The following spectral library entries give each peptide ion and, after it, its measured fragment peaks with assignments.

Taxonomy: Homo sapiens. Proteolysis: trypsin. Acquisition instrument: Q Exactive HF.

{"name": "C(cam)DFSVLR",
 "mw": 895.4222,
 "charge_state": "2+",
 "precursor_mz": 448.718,
 "masses": [110.071, 112.087, 115.087, 116.017, 116.070, 120.081, 129.102, 130.087, 133.043, 136.076, 139.050, 143.083, 144.011, 147.113, 154.086, 156.114, 157.061, 158.092, 159.113, 161.092, 171.022, 171.114, 173.129, 175.119, 185.055, 185.165, 187.108, 187.144, 199.109, 201.124, 213.033, 226.120, 229.120, 230.059, 231.042, 233.166, 235.109, 248.070, 249.124, 259.040, 261.160, 271.176, 276.065, 288.204, 310.182, 316.167, 364.217, 387.271, 423.132, 438.760, 439.716, 474.304, 522.304, 524.243, 582.336, 603.339, 619.353, 621.373, 630.377, 716.410, 718.387, 720.352, 736.401, 746.378],
 "heights": [131, 59, 63, 121, 167, 1000, 308, 99, 546, 364, 120, 62, 70, 129, 64, 61, 159, 130, 61, 70, 58, 93, 70, 774, 299, 60, 110, 84, 57, 113, 92, 76, 96, 466, 65, 117, 90, 151, 143, 101, 127, 131, 419, 290, 64, 78, 99, 244, 58, 66, 87, 740, 181, 198, 97, 92, 207, 915, 95, 79, 67, 61, 420, 61],
 "ion": ["", "imm. R-NH3", "", "", "", "imm. F", "", "", "a1+", "", "", "", "", "", "", "", "", "y1-NH3+", "internal SV-CO", "", "", "", "", "y1+", "", "", "internal SV", "", "", "", "", "", "", "", "", "", "internal FS", "a2+", "", "", "", "y2-NH3+", "b2+", "y2+", "", "", "", "y3+", "b3+", "", "parent-H2O++", "y4+", "", "", "", "", "", "y5+", "", "", "y6-H2O+", "", "y6+", ""]}
Assignment confidence: 99%

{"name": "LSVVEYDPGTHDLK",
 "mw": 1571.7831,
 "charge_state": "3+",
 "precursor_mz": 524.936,
 "masses": [110.071, 120.081, 129.102, 130.086, 136.076, 143.118, 147.113, 157.134, 159.113, 171.149, 173.128, 175.119, 183.113, 183.149, 185.129, 186.127, 187.108, 199.145, 199.181, 200.140, 201.123, 215.139, 221.129, 229.119, 242.150, 253.095, 260.197, 265.119, 272.172, 282.182, 303.177, 327.241, 384.206, 451.232, 459.272, 469.243, 474.304, 508.214, 512.286, 514.262, 516.259, 546.262, 547.267, 572.352, 603.353, 621.304, 642.317, 670.352, 693.336, 694.335, 699.413, 704.398, 732.385, 767.404, 806.413, 807.416, 822.397, 863.440, 864.439, 882.441, 934.477, 935.477, 1045.494, 1174.552],
 "heights": [236, 536, 386, 122, 292, 189, 286, 569, 224, 225, 360, 369, 179, 97, 423, 86, 160, 125, 127, 79, 473, 108, 92, 272, 423, 78, 162, 78, 68, 143, 177, 78, 209, 74, 98, 113, 69, 224, 92, 123, 131, 173, 174, 116, 80, 82, 216, 96, 393, 570, 118, 175, 99, 674, 81, 92, 260, 362, 1000, 91, 144, 595, 117, 70],
 "ion": ["imm. H", "", "y1-H2O+", "y1-NH3+", "imm. Y", "", "y1+", "", "", "", "a2+", "", "b2-H2O+", "", "", "", "", "", "", "", "b2+", "", "", "", "", "", "y2+", "", "", "b3-H2O+", "", "", "y7++", "", "", "", "", "internal PGTHD", "y4+", "", "", "", "", "", "", "", "", "y6+", "", "", "", "", "", "y7+", "", "", "", "", "", "", "", "", "y9+", ""]}
Assignment confidence: 99%

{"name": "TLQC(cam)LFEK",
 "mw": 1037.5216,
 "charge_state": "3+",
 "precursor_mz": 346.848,
 "masses": [110.072, 120.081, 129.067, 129.102, 130.086, 136.076, 142.123, 143.118, 147.113, 158.093, 169.134, 173.129, 175.119, 187.144, 195.112, 197.129, 215.139, 223.108, 234.145, 240.135, 241.115, 243.135, 249.124, 258.145, 276.157, 277.119, 307.144, 312.181, 323.167, 330.146, 358.193, 358.686, 367.196, 384.170, 385.154, 402.182, 403.697, 412.703, 423.226, 423.739, 441.211, 459.248, 460.733, 469.246, 503.237, 515.264, 521.254, 522.237, 531.234, 549.250, 587.290, 593.269, 604.342, 632.289, 634.343, 650.297, 660.281, 661.280, 678.294, 696.305, 733.388, 763.382, 791.376, 807.375],
 "heights": [47, 370, 27, 594, 444, 91, 100, 114, 461, 29, 124, 42, 137, 1000, 37, 37, 92, 52, 30, 81, 36, 31, 30, 105, 48, 41, 27, 30, 59, 39, 29, 114, 66, 31, 99, 54, 93, 246, 75, 33, 34, 35, 27, 119, 31, 31, 86, 46, 37, 80, 38, 107, 32, 32, 28, 80, 35, 37, 144, 44, 61, 28, 45, 32],
 "ion": ["", "imm. F", "", "y1-H2O+", "y1-NH3+", "", "", "", "y1+", "", "", "", "", "a2+", "", "b2-H2O+", "b2+", "", "", "", "", "", "internal FE-CO", "y2-H2O+", "y2+", "internal FE", "", "", "", "", "", "", "", "", "", "internal LQC(cam)", "y6-H2O++", "y6++", "y3+", "", "", "", "y7-NH3++", "y7++", "", "internal LQC(cam)L", "", "", "", "internal QC(cam)LF", "", "", "", "", "", "", "", "", "", "", "", "b6+", "", "y6-NH3+"]}
Assignment confidence: 99%

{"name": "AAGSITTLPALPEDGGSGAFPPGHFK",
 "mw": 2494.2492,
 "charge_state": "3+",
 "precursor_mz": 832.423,
 "masses": [110.071, 115.086, 116.071, 120.081, 129.102, 130.086, 136.076, 141.103, 143.081, 147.113, 169.097, 171.114, 173.130, 175.120, 199.108, 200.104, 201.124, 215.139, 216.098, 227.103, 229.120, 242.115, 244.094, 246.181, 269.124, 282.182, 287.134, 294.182, 298.177, 328.151, 342.129, 343.163, 382.209, 472.278, 566.293, 584.305, 585.316, 628.348, 679.377, 682.367, 697.389, 734.378, 750.349, 807.393, 809.379, 810.386, 818.330, 829.439, 890.934, 922.468, 923.465, 940.454, 957.493, 961.506, 1000.532, 1039.502, 1061.570, 1101.551, 1136.557, 1158.563, 1273.614, 1321.715, 1481.692, 1499.690],
 "heights": [196, 164, 138, 382, 429, 182, 345, 81, 179, 311, 493, 104, 111, 235, 195, 114, 180, 107, 89, 252, 108, 80, 146, 182, 244, 265, 178, 82, 92, 104, 162, 123, 102, 269, 110, 81, 196, 152, 100, 1000, 97, 143, 476, 104, 126, 144, 79, 134, 196, 93, 102, 93, 102, 123, 106, 89, 116, 98, 106, 188, 157, 86, 100, 643],
 "ion": ["imm. H", "a2+", "", "imm. F", "y1-H2O+", "y1-NH3+", "", "internal PA-CO", "b2+", "y1+", "internal PA", "", "internal SI-CO", "", "internal PE-CO", "b3+", "internal SI", "internal IT", "internal AGS", "internal PE", "", "", "", "", "b4-H2O+", "internal LPA", "b4+", "y2+", "", "", "internal PED", "", "b5-H2O+", "", "", "b7-H2O+", "y5+", "", "", "y6+", "b8-H2O+", "", "y15++", "", "", "", "", "y7+", "y18++", "", "", "y9-NH3+", "y9+", "", "", "", "", "y11+", "", "y12+", "y13+", "", "y15-H2O+", "y15+"]}
Assignment confidence: 99%

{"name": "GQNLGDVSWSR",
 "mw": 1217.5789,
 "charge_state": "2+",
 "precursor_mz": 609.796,
 "masses": [110.071, 115.087, 120.081, 129.066, 129.102, 130.086, 136.076, 141.066, 143.118, 147.113, 152.034, 158.092, 159.092, 169.061, 169.098, 171.113, 173.129, 175.119, 183.113, 186.087, 187.108, 200.139, 201.123, 215.140, 226.083, 228.135, 235.144, 244.167, 245.126, 258.110, 260.197, 262.151, 263.138, 283.104, 299.172, 300.128, 351.166, 355.070, 368.194, 378.167, 379.161, 385.219, 396.192, 448.234, 522.317, 535.262, 543.289, 569.795, 577.822, 634.331, 656.380, 692.423, 727.400, 732.365, 749.356, 791.493, 806.379, 919.463, 920.485, 929.452, 955.514, 959.445, 1016.481, 1033.505],
 "heights": [232, 30, 156, 111, 244, 83, 406, 69, 92, 145, 60, 54, 43, 284, 32, 56, 30, 198, 45, 570, 36, 164, 42, 33, 45, 74, 139, 38, 41, 37, 36, 91, 38, 166, 32, 240, 40, 53, 57, 87, 50, 51, 33, 67, 77, 225, 201, 46, 36, 416, 43, 141, 36, 34, 170, 68, 1000, 256, 111, 32, 35, 30, 94, 462],
 "ion": ["", "", "", "", "", "", "", "", "internal LG-CO", "", "", "a2+", "imm. W", "b2-NH3+", "internal VS-H2O", "internal LG", "", "y1+", "", "b2+", "internal VS", "internal NL-CO", "", "", "", "internal NL", "", "", "y2-NH3+", "", "", "y2+", "", "b3-NH3+", "", "b3+", "", "", "", "", "", "", "b4-NH3+", "y3+", "", "y4+", "", "", "", "y5+", "", "", "", "", "y6+", "", "y7+", "y8+", "", "", "", "", "y9-NH3+", "y9+"]}
Assignment confidence: 99%

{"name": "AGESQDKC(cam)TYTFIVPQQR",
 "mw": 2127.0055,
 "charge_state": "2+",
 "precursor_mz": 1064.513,
 "masses": [118.335, 126.055, 129.066, 129.102, 136.075, 138.055, 147.113, 168.065, 175.119, 204.087, 216.097, 226.118, 244.128, 251.104, 258.108, 274.093, 303.178, 327.129, 331.123, 345.141, 354.178, 455.183, 473.202, 511.263, 528.289, 588.226, 600.345, 601.357, 627.358, 716.324, 740.451, 771.405, 865.423, 876.349, 887.505, 935.960, 977.419, 988.559, 998.531, 1000.535, 1001.508, 1032.490, 1047.495, 1055.498, 1056.011, 1079.450, 1122.441, 1131.536, 1140.457, 1151.618, 1186.540, 1252.667, 1388.577, 1389.593, 1412.714, 1413.692, 1501.654, 1502.692, 1540.787, 1542.751, 1583.727, 1600.721, 1655.838, 1656.819],
 "heights": [49, 70, 49, 167, 117, 156, 33, 76, 176, 132, 57, 38, 55, 31, 66, 83, 41, 32, 34, 42, 51, 33, 34, 126, 1000, 96, 143, 44, 336, 55, 129, 35, 51, 84, 137, 56, 36, 178, 37, 101, 61, 41, 51, 94, 143, 36, 34, 31, 46, 139, 36, 265, 42, 45, 338, 277, 51, 60, 95, 42, 33, 108, 82, 79],
 "ion": ["", "", "b2+", "", "imm. Y", "", "", "", "y1+", "", "internal SQ", "internal PQ", "internal DK", "", "b3+", "", "y2+", "b4-H2O+", "internal SQD", "b4+", "internal PQQ", "b5-H2O+", "b5+", "y4-NH3+", "y4+", "b6+", "", "", "y5+", "b7+", "y6+", "", "", "b8+", "y7+", "y15++", "", "y8+", "", "", "", "", "", "parent-H2O++", "parent-NH3++", "", "b10-H2O+", "", "b10+", "y9+", "", "y10+", "b12+", "", "y11+", "", "b13+", "", "y12+", "", "b14-NH3+", "b14+", "y13+", ""]}
Assignment confidence: 99%